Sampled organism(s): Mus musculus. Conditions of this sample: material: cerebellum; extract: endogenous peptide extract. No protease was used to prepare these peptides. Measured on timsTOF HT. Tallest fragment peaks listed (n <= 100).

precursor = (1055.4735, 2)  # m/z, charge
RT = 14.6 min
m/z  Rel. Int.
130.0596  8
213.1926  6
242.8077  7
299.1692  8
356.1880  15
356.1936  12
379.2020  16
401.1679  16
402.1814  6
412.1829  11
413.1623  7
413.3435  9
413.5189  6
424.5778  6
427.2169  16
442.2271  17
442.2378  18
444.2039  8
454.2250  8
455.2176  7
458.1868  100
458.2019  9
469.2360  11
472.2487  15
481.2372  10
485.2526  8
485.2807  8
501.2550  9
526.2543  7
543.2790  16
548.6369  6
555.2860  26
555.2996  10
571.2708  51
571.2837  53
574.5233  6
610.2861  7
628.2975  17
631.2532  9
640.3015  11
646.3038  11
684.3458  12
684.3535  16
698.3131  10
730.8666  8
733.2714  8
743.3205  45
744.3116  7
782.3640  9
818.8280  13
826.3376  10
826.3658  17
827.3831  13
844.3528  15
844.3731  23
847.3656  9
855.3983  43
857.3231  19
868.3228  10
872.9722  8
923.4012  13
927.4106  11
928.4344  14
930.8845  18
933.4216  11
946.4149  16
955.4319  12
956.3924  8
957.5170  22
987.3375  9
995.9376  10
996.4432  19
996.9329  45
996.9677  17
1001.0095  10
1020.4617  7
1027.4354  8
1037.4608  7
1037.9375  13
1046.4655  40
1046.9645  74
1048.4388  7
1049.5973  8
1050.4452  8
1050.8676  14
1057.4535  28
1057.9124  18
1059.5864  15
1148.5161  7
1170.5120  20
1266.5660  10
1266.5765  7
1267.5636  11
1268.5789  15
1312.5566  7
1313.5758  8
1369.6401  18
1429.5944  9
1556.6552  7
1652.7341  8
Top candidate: AEEAGIGDTPNQEDQAAGHVT
Reliability: 0.99
Close rivals: n/a
Modified residues: none
Molecular formula: C85H132N26O37
Calculated monoisotopic mass: 2108.9247 Da
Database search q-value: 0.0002
Measured neutral mass: 2108.932 Da
Stretches of unproven order: A1-E2, E3-A4, P10-Q12, D14-Q15, A16-G18
Matched peaks:
* 299.17 = int AGIG
* 356.19 = y3
* 401.17 = b4
* 458.19 = b5
* 543.28 = a6
* 555.29 = y6
* 571.27 = b6
* 610.29 = b7-H2O
* 628.30 = b7
* 743.32 = b8
* 826.37 = b9-H2O
* 844.37 = b9
* 855.40 = y17^2
* 923.40 = b10-H2O
* 927.41 = y9
* 946.41 = b19^2
* 955.43 = y19^2
* 995.94 = b20^2
* 996.44 = b20^2+i
* 1037.46 = b11-H2O
* 1046.47 = precursor-H2O^2
* 1046.96 = precursor-NH3^2
* 1266.57 = y12
* 1267.56 = y12+i
* 1312.56 = b13
* 1652.73 = y16